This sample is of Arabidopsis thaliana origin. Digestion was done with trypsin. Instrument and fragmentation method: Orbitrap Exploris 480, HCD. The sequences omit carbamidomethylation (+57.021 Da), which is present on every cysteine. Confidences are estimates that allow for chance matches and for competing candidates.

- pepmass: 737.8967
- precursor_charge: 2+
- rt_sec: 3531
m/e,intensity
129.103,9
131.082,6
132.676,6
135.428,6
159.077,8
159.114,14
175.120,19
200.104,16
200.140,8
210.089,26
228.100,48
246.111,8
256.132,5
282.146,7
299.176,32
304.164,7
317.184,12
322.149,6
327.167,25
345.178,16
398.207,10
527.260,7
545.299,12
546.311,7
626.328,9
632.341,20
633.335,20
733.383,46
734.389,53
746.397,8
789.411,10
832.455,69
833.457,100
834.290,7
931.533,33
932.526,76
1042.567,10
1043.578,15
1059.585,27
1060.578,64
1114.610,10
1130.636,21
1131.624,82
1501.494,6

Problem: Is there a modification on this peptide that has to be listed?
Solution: No reportable modification.

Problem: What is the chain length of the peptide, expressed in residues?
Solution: Its length is 14 residues.

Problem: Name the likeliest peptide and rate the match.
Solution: ASSVAQVVTSLQER
Reliability: confident

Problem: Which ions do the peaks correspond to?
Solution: 175.120 y1 | 304.164 y2 | 632.341 y5 | 733.383 y6 | 832.455 y7 | 931.533 y8 | 1059.585 y9 | 1130.636 y10 | 159.077 b2 | 246.111 b3 | 345.178 b4 | 1043.578 b11 | 1042.567 y9-NH3 | 228.100 b3-H2O | 327.167 b4-H2O | 398.207 b5-H2O | 131.082 a2 | 317.184 a4 | 299.176 VAQ internal